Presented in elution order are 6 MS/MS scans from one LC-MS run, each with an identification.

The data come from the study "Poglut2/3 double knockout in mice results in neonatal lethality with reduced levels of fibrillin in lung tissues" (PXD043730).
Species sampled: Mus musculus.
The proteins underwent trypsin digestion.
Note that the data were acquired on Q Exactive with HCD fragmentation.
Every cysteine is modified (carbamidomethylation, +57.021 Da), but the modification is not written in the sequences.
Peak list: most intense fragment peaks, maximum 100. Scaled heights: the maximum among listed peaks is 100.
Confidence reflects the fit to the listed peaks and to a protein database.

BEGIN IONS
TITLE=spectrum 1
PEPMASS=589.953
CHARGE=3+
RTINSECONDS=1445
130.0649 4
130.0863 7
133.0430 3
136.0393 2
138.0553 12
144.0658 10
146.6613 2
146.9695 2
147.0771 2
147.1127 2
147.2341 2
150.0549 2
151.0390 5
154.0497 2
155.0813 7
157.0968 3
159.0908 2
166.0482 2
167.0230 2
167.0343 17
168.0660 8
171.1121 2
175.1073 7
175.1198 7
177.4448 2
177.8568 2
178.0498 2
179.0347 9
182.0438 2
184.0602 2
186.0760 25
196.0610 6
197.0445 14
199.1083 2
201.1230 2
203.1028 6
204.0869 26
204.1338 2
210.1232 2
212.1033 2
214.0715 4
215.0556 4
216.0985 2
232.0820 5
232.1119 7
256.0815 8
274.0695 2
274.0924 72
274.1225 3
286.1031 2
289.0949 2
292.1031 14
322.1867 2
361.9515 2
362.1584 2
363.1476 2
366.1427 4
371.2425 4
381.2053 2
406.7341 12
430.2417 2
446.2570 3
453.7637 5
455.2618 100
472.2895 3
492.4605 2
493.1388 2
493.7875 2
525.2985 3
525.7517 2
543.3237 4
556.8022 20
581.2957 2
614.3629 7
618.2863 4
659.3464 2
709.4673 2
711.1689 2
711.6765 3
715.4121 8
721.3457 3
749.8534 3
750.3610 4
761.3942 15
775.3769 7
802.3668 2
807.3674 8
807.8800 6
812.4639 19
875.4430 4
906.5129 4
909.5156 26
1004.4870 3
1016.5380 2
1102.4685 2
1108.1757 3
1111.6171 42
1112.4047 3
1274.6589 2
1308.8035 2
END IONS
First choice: TTPPTAATPVR with O-linked sugar of composition HexNAc1Hex1NeuAc1 (+656.228 Da) (unlocalised)
Probability correct: 0.90
Fragment ions: 455.2618 is y9 2+, 274.0924 is NeuAc-H2O oxonium, 1111.6171 is Y0, 204.0869 is HexNAc oxonium, 909.5156 is y9, 186.0760 is HexNAc-H2O oxonium, 812.4639 is y8, 292.1031 is NeuAc oxonium, 138.0553 is HexNAc fragment oxonium, 406.7341 is y8 2+, 144.0658 is HexNAc fragment oxonium, 715.4121 is y7, 168.0660 is HexNAc-2H2O oxonium, 175.1073 is a2, 175.1198 is y1, 614.3629 is y6, 203.1028 is b2, 366.1427 is HexHexNAc oxonium, 371.2425 is y3, 543.3237 is y5, 472.2895 is y4, 446.2570 is y9-H2O 2+, 199.1083 is int TP, 171.1121 is int TP-CO

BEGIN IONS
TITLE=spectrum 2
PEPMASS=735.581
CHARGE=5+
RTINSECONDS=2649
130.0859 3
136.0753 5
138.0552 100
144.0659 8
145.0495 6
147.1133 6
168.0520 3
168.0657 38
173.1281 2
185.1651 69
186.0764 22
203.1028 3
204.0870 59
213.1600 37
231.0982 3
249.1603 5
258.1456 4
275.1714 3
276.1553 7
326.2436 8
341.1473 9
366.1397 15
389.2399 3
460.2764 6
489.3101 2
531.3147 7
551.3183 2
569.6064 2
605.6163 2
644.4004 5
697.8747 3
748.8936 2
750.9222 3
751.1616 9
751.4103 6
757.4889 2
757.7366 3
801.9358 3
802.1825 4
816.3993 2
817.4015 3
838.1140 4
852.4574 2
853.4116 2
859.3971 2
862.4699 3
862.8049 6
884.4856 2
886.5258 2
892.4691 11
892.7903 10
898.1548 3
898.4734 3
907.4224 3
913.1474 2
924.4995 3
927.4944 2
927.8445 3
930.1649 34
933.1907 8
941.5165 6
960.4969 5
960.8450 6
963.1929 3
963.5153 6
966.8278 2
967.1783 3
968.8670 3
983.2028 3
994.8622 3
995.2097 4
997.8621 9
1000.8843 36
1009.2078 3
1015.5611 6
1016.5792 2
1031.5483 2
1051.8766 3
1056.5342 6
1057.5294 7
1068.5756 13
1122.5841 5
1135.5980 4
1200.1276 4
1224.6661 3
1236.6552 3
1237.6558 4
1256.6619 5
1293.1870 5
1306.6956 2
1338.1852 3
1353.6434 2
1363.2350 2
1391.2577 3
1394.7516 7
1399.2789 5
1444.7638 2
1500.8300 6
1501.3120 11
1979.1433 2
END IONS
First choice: LVLYLEHNLEKNSTKEEILAALEK with an N-glycan of about 876 Da, composition not settled
Probability correct: 0.90
Fragment ions: 138.0552 is HexNAc fragment oxonium, 185.1651 is a2, 204.0870 is HexNAc oxonium, 168.0657 is HexNAc-2H2O oxonium, 213.1600 is b2, 1000.8843 is Y1 3+, 186.0764 is HexNAc-H2O oxonium, 366.1397 is HexHexNAc oxonium, 1068.5756 is b18-H2O 2+, 933.1907 is Y0 3+, 326.2436 is b3, 144.0659 is HexNAc fragment oxonium, 531.3147 is y5, 276.1553 is y2, 1500.8300 is Y1 2+, 862.8049 is y22 3+ iso1, 1015.5611 is y9, 147.1133 is y1, 460.2764 is y4, 1293.1870 is y22 2+, 644.4004 is y6, 136.0753 is Y immonium, 1122.5841 is Y3 3+, 1399.2789 is Y0 2+, 258.1456 is y2-H2O, 389.2399 is y3, 130.0859 is y1-NH3, 862.4699 is y22 3+, 1236.6552 is y21 2+, 1224.6661 is b10, 489.3101 is b4, 886.5258 is y8, 757.4889 is y7, 884.4856 is b23 3+

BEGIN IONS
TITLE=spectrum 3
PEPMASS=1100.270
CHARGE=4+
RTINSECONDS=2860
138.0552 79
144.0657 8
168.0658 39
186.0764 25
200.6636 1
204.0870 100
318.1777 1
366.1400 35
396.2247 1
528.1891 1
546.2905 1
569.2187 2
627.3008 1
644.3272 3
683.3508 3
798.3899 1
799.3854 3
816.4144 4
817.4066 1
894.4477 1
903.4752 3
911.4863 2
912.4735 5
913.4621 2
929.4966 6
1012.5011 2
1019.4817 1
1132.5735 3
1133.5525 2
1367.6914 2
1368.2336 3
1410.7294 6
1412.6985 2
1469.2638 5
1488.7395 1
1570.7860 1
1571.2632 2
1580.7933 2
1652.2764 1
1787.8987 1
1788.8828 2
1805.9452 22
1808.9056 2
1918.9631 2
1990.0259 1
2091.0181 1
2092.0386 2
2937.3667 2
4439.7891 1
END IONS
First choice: ISDTN(+1663.61)ITAIPQGLPTSLTEVHLDGNK
Probability correct: 0.90
Calculated monoisotopic mass: 4397.0266 Da; Share of listed intensity explained: 90%; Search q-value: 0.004
Fragment ions: 204.0870 is HexNAc oxonium, 138.0552 is HexNAc fragment oxonium, 168.0658 is HexNAc-2H2O oxonium, 366.1400 is HexHexNAc oxonium, 186.0764 is HexNAc-H2O oxonium, 1805.9452 is y17, 144.0657 is HexNAc fragment oxonium, 929.4966 is b9, 1410.7294 is y13, 912.4735 is b9-NH3, 1469.2638 is Y1 2+, 816.4144 is b8, 903.4752 is y17 2+, 644.3272 is b6, 799.3854 is b8-NH3, 683.3508 is y6, 911.4863 is b9-H2O, 1012.5011 is y9, 528.1891 is Hex2HexNAc oxonium, 318.1777 is y3, 627.3008 is b6-NH3, 396.2247 is int IPQG, 1570.7860 is Y2 2+, 546.2905 is y5

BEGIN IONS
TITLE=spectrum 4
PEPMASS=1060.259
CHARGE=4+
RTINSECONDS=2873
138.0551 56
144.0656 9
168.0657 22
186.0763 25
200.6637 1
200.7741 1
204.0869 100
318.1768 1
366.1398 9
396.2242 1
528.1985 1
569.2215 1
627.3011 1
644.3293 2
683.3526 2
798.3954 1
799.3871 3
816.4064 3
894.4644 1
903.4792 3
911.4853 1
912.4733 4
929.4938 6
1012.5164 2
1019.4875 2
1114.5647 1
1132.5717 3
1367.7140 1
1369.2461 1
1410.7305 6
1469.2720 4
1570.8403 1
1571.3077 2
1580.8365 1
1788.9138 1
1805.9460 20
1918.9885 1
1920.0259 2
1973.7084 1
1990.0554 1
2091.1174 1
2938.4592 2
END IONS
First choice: ISDTN(+1501.56)ITAIPQGLPTSLTEVHLDGNK with an M+2 precursor
Probability correct: 0.90
Calculated monoisotopic mass: 4234.9738 Da; Share of listed intensity explained: 94%; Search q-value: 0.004
Fragment ions: 204.0869 is HexNAc oxonium, 138.0551 is HexNAc fragment oxonium, 186.0763 is HexNAc-H2O oxonium, 168.0657 is HexNAc-2H2O oxonium, 1805.9460 is y17, 366.1398 is HexHexNAc oxonium, 144.0656 is HexNAc fragment oxonium, 929.4938 is b9, 1410.7305 is y13, 912.4733 is b9-NH3, 1469.2720 is Y1 2+, 816.4064 is b8, 903.4792 is y17 2+, 799.3871 is b8-NH3, 683.3526 is y6, 644.3293 is b6, 1012.5164 is y9, 396.2242 is int IPQG, 1580.8365 is y15, 318.1768 is y3, 798.3954 is b8-H2O, 1788.9138 is y17-NH3, 627.3011 is b6-NH3, 911.4853 is b9-H2O, 528.1985 is Hex2HexNAc oxonium, 1367.7140 is Y0 2+, 1990.0554 is y19, 894.4644 is y17-H2O 2+, 2091.1174 is y20

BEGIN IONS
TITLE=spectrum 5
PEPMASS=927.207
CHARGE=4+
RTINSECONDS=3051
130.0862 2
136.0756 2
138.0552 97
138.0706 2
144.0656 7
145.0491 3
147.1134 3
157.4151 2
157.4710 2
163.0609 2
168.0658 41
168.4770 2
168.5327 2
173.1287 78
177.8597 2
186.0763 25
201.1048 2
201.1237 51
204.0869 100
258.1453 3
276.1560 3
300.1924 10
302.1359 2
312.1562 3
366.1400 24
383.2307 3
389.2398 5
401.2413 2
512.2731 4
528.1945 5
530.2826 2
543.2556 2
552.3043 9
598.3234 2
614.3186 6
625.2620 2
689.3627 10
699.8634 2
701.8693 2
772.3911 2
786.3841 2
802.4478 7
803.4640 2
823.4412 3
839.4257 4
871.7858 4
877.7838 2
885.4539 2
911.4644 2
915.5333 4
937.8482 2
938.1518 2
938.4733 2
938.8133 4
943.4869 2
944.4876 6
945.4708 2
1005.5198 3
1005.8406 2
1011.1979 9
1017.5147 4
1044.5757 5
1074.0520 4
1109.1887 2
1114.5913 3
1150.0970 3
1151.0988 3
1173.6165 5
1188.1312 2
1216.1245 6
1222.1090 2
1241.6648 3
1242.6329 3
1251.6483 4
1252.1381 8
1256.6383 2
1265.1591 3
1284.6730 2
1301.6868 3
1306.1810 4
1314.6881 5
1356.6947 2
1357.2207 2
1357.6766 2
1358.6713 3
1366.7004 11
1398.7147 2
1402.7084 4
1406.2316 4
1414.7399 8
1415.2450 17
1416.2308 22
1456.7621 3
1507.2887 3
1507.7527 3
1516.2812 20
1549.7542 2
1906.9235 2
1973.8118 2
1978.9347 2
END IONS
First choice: TVVTEAGNLLKDNATQEEILHYLEK with an N-glycan of about 876 Da, composition not settled, taking the precursor as the M+1 isotope peak
Probability correct: 0.90
Fragment ions: 204.0869 is HexNAc oxonium, 138.0552 is HexNAc fragment oxonium, 173.1287 is a2, 201.1237 is b2, 168.0658 is HexNAc-2H2O oxonium, 186.0763 is HexNAc-H2O oxonium, 366.1400 is HexHexNAc oxonium, 1516.2812 is Y1 2+, 1415.2450 is Y0 2+ iso1, 689.3627 is y5, 300.1924 is b3, 552.3043 is y4, 1011.1979 is Y1 3+, 1414.7399 is Y0 2+, 802.4478 is y6, 144.0656 is HexNAc fragment oxonium, 1173.6165 is y9, 1314.6881 is y23 2+, 1044.5757 is y8, 389.2398 is y3, 528.1945 is Hex2HexNAc oxonium, 512.2731 is b5-H2O, 915.5333 is y7, 1306.1810 is y23-NH3 2+, 1301.6868 is y10, 1150.0970 is y20 2+, 276.1560 is y2, 1265.1591 is y22 2+, 383.2307 is b4-H2O, 258.1453 is y2-H2O, 147.1134 is y1, 1114.5913 is y19 2+, 1241.6648 is b12, 530.2826 is b5, 701.8693 is y11 2+, 943.4869 is Y0 3+, 1256.6383 is y22-NH3 2+, 543.2556 is int HYLE, 772.3911 is b8, 130.0862 is y1-NH3, 302.1359 is int TEA, 136.0756 is Y immonium, 401.2413 is b4

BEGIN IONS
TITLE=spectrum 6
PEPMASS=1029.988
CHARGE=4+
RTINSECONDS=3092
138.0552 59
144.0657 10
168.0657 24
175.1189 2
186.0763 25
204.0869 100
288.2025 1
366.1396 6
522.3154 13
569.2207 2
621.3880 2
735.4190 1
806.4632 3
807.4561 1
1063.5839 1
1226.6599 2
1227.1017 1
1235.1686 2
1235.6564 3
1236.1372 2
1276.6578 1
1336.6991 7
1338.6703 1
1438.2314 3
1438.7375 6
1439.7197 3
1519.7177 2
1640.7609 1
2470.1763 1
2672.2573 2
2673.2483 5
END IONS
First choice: LGLSFNSITVMENGSLANVPHLR carrying about 1648 Da of N-glycan of unsettled composition
Probability correct: 0.90
Fragment ions: 204.0869 is HexNAc oxonium, 138.0552 is HexNAc fragment oxonium, 186.0763 is HexNAc-H2O oxonium, 168.0657 is HexNAc-2H2O oxonium, 522.3154 is y4, 144.0657 is HexNAc fragment oxonium, 1336.6991 is Y1 2+, 366.1396 is HexHexNAc oxonium, 1438.7375 is Y2 2+ iso1, 1438.2314 is Y2 2+, 806.4632 is y7, 175.1189 is y1, 621.3880 is y5, 735.4190 is y6, 288.2025 is y2